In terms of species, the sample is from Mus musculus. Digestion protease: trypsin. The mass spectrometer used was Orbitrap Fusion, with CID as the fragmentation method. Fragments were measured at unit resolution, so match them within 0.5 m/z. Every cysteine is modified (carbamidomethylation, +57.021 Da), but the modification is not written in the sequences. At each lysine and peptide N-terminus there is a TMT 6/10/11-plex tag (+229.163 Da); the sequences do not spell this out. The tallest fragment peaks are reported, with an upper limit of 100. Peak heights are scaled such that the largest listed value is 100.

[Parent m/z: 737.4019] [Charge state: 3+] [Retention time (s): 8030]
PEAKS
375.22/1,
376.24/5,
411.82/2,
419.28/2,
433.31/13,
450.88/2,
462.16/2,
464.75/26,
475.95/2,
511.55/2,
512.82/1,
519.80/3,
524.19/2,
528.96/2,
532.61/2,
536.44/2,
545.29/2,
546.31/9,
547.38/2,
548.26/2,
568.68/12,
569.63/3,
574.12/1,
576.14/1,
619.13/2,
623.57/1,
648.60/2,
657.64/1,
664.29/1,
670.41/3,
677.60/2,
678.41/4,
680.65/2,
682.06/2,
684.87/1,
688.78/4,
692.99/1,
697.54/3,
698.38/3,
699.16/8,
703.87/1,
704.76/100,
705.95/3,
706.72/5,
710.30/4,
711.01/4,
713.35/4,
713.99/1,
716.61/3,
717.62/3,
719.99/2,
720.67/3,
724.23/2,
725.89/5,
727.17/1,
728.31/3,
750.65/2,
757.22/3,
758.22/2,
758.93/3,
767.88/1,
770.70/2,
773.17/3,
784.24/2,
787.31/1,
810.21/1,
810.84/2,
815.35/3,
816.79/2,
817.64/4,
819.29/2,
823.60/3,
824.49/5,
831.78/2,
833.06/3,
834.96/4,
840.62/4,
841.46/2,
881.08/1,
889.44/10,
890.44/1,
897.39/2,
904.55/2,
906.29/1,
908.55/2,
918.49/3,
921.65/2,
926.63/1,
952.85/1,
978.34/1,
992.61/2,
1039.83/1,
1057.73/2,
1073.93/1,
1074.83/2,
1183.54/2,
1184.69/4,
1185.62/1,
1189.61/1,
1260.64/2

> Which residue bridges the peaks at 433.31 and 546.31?
Delta = 113.00; match: leucine or isoleucine (L/I) (residue mass 113.08).

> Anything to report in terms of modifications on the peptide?
Yes, it is modified: phosphorylation on S3.

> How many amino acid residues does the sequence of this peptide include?
It contains 16 residues.

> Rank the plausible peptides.
GRS[Phospho]LNIADQEGTLLGK (prob. 0.99)

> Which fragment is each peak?
376.24 is y1 | 433.31 is y2 | 464.75 is y7-H2O 2+ | 519.80 is b8-H3PO4 2+ | 546.31 is y3 | 547.38 is y3 isotope | 568.68 is b8 2+ | 697.54 is b10 2+ | 704.76 is precursor-H3PO4 3+ | 725.89 is b11 2+ | 784.24 is b13-H3PO4 2+ | 817.64 is y6 | 833.06 is b13 2+ | 840.62 is b14-H3PO4 2+ | 889.44 is b14 2+ | 1074.83 is y8

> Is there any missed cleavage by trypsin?
1 missed: after R2.

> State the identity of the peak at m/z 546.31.
The ion y3 accounts for m/z 546.31: the last 3 residues (LGK), charge 1+.

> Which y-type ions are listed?
y1, y2, y3, y6 and y8.

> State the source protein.
SURP and G-patch domain-containing protein 2 (Sugp2, Q8CH09), residues 204 to 219.